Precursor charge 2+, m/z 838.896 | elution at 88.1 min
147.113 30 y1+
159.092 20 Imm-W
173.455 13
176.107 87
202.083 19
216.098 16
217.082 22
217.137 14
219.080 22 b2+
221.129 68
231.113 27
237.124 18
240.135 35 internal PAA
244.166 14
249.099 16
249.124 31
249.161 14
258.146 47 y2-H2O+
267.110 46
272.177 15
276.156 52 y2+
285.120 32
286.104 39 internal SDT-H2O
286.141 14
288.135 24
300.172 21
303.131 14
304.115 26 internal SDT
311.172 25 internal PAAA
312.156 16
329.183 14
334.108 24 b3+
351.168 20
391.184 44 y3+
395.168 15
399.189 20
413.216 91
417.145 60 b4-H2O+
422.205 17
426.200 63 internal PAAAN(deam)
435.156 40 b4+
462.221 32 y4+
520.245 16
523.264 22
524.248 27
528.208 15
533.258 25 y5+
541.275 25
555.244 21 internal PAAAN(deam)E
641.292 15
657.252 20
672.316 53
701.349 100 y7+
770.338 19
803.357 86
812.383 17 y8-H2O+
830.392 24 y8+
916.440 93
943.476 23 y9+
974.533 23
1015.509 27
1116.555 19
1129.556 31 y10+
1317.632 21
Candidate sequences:
1. MSDTIWLEPAAAN(deam)EK (99%)
Mods: deamidation on N13 | Molecular formula: C73H113N17O26S | Matched intensity: 40% | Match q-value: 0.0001 | Source protein: Complement resistance protein TraT (HMPREF0397_0203, D5RAG8) | Location: 39-53 | Neutral mass: 1675.777 Da | Order not fixed by the main ion series: M1-S2, P9-A10

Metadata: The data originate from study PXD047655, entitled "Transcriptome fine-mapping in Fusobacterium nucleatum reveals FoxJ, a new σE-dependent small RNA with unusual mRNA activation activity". The analysed material came from Fusobacterium nucleatum subsp. nucleatum ATCC 23726. Gel band excision with in-gel trypsin digestion, or reduction/alkylation, acetone precipitation, Lys-C/trypsin digestion of total protein; nanoLC-MS/MS on Orbitrap Fusion ETD with EASY-nLC 1000; MaxQuant label-free quantification. Sample details: strain: ATCC 23726; material: cells; genome: NZ_CP028109.1. The sample was digested using trypsin. Tandem mass spectra were obtained on Orbitrap Fusion by means of HCD fragmentation.